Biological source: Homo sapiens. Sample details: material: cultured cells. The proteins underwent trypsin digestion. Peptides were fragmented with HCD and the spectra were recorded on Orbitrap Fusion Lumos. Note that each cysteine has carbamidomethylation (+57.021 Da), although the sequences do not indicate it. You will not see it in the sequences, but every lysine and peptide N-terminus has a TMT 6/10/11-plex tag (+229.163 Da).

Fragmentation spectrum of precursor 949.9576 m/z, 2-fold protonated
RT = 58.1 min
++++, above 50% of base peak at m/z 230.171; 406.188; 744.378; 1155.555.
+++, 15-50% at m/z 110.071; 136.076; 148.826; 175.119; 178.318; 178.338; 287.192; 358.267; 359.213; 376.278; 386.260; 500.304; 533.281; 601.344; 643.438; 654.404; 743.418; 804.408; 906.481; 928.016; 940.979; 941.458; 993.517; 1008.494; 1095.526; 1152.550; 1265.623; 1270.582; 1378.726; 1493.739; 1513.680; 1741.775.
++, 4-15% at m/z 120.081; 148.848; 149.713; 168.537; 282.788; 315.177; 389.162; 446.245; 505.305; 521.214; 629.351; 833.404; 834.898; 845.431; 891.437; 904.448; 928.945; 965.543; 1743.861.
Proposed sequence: GVNEDTYSGILDCAR, probability 99%
Theoretical neutral mass: 1897.9043 Da; Precursor error: -1.9 ppm; Bonds covered: 13 of 14; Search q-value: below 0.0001; Residues the ladder does not order: C13-A14
Fragment assignments: 230.171 = whole tag, 406.188 = y3, 744.378 = b5, 1155.555 = y10, 1152.550 = b9, 358.267 = a2, 941.458 = p-NH3^2+, 175.119 = y1, 1270.582 = y11, 1265.623 = b10, 136.076 = imm Y, 1095.526 = b8, 1513.680 = y13, 386.260 = b2, 287.192 = b1, 1493.739 = b12, 500.304 = b3, 1008.494 = b7, 1378.726 = b11, 804.408 = y7, 891.437 = y8, 521.214 = y4, 629.351 = b4, 845.431 = b6, 389.162 = y3-NH3